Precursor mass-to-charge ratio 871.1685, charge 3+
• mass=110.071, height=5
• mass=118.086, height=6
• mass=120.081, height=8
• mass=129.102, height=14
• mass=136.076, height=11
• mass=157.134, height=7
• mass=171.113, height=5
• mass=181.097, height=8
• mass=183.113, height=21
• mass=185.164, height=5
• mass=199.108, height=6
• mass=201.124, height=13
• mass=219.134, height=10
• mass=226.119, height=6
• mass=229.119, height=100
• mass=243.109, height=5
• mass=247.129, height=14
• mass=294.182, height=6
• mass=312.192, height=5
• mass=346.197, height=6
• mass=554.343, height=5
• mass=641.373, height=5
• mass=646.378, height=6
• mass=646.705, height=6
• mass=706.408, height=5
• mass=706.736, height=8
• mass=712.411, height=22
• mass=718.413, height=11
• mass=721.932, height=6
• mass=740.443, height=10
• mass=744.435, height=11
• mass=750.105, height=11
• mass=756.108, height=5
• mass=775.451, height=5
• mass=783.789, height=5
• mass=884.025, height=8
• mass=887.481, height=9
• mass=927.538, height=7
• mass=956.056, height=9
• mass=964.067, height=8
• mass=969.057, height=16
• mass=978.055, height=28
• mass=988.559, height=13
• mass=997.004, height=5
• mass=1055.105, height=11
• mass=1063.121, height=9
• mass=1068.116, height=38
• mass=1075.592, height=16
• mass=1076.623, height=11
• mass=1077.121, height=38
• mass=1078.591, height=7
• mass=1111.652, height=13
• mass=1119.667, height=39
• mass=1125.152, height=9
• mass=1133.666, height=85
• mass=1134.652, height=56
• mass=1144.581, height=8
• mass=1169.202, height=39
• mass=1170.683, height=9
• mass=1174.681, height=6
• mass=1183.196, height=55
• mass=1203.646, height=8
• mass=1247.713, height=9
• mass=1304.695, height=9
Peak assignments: 118.086 y1, 136.076 imm(Y), 171.113 internal TP-CO, 181.097 internal TP-H2O, 199.108 internal TP, 226.119 internal PQ, 229.119 y2-H2O, 243.109 b2, 247.129 y2, 294.182 internal PTL-H2O, 312.192 internal PTL, 346.197 y3, 721.932 b12++, 884.025 b15++, 927.538 b16++, 969.057 b17-H2O++, 978.055 b17++, 1068.116 b19-H2O++, 1077.121 b19++, 1125.152 b20-NH3++, 1133.666 b20++, 1174.681 b21-NH3++, 1183.196 b21++, 1247.713 b22++
Match: QNALIVRYTRKVPQVSTPTLVEV
ID confidence: probable, 90%
Also possible: none
Theoretical neutral mass: 2610.4857 Da
Error: -0.8 ppm
Explained intensity: 51%
Bond coverage: 9 of 22
Protein: Albumin (ALB, P02769)
Protein positions: 427-449
Observed mass: 2610.484 Da
Another precursor seems to contribute: VQRVASVM(+15.99)QEYTQSGGVRPFGVSL, 3+, precursor 871.11. Ions: 219.134 y2, 554.343 b5, 641.373 b6, 740.443 b7, 775.451 y7, 887.481 b8, 988.559 y10, 1075.592 y11, 1144.581 b10, 1203.646 y12, 1304.695 y13

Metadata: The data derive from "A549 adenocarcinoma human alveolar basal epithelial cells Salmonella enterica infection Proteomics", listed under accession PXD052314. The study's record names Escherichia coli and Homo sapiens. Sample details: strain: A549; material: cells. Digestion: none; peptides measured without protease treatment. The mass spectrometer used was Orbitrap Exploris 480, with HCD as the fragmentation method.